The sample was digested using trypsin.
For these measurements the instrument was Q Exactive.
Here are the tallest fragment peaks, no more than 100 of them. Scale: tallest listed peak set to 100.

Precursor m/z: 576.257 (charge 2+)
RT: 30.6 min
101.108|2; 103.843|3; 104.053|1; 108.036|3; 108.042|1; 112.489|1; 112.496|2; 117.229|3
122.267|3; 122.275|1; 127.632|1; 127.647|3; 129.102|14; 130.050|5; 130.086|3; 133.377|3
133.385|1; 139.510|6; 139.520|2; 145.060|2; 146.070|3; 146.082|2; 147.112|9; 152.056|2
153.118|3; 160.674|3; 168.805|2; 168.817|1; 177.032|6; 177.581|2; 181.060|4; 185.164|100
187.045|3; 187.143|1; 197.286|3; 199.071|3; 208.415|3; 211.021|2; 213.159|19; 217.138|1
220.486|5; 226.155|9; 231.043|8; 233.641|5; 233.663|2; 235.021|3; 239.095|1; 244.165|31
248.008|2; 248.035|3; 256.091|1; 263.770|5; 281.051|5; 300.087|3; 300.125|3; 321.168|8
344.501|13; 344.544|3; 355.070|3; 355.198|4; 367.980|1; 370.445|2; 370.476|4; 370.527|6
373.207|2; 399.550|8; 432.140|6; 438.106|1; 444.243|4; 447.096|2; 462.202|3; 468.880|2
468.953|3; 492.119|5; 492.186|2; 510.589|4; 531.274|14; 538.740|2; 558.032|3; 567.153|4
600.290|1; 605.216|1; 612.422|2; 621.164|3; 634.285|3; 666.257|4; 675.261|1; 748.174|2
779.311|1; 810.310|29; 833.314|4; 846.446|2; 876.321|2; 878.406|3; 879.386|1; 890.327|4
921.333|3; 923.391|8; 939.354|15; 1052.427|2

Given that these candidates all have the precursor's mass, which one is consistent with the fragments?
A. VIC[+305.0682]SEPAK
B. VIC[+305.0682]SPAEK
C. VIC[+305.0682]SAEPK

Option C. Compare the matched b and y ions: 6 for A, 6 for B and 9 for C.

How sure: 90%
Fragment assignments:
- a2, 185.164
- y2, 244.165
- b2, 213.159
- y6, 939.354
- y5, 531.274
- y1-18, 129.102
- y1, 147.112
- y2-18, 226.155
- y4, 444.243
- y3-18, 355.198
- C[+305.0682]SA internal, 567.153
- b6-18, 890.327
- y6-18, 921.333
- y1-17, 130.086
- K immonium, 101.108
- y7, 1052.427
- y3, 373.207
- b5, 779.311